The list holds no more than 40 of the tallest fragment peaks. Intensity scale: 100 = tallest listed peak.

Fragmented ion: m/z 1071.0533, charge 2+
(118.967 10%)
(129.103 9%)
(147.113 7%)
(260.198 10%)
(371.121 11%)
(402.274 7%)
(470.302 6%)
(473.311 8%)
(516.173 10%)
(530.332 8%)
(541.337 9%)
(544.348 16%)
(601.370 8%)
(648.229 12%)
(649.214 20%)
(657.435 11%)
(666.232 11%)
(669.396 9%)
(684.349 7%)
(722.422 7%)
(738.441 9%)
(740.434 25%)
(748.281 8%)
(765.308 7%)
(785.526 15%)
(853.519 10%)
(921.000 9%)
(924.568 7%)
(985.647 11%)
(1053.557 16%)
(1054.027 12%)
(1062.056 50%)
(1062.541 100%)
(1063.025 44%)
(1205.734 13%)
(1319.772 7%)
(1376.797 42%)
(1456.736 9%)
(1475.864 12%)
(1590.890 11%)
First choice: QGDSYDVGNGYTVKIANVLK
Chance of being right: 99%
Other possibilities: none
Modified residues: none
Molecular formula: C94H149N25O32
Monoisotopic mass: 2140.0800 Da
Precursor mass error: +5.6 ppm
Intensity explained: 65%
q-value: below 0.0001
Protein match: S-layer protein (slp, Q6M088)
Location: 283-302
Organism: Methanococcus maripaludis
Precursor neutral mass: 2140.092 Da
Residues the ladder does not order: Q1-D3, S4-Y5, G10-Y11, T12-V13, N17-V18
Fragment annotation: {"147.113": "y1", "260.198": "y2", "473.311": "y4", "544.348": "y5", "657.435": "y6", "785.526": "y7", "985.647": "y9", "1205.734": "y11", "1319.772": "y12", "1376.797": "y13", "1475.864": "y14", "738.441": "y14^2", "1590.890": "y15", "921.000": "y17^2", "765.308": "b7", "129.103": "y1-18", "371.121": "b4-17", "648.229": "b6-18", "649.214": "b6-17", "748.281": "b7-17", "1062.056": "parent-18^2", "1062.541": "parent-17^2"}

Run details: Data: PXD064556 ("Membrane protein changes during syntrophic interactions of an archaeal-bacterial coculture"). The study's record names Nitratidesulfovibrio vulgaris str. Hildenborough and Methanococcus maripaludis S2. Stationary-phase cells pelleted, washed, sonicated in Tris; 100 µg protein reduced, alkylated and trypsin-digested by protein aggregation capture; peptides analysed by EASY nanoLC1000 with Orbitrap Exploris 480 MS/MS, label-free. Sample conditions: material: whole cells; medium: CCMA medium, anaerobic, 37 °C; time: stationary phase. The digestion used trypsin. For these measurements the instrument was Orbitrap Exploris 480 and fragmentation was done by HCD.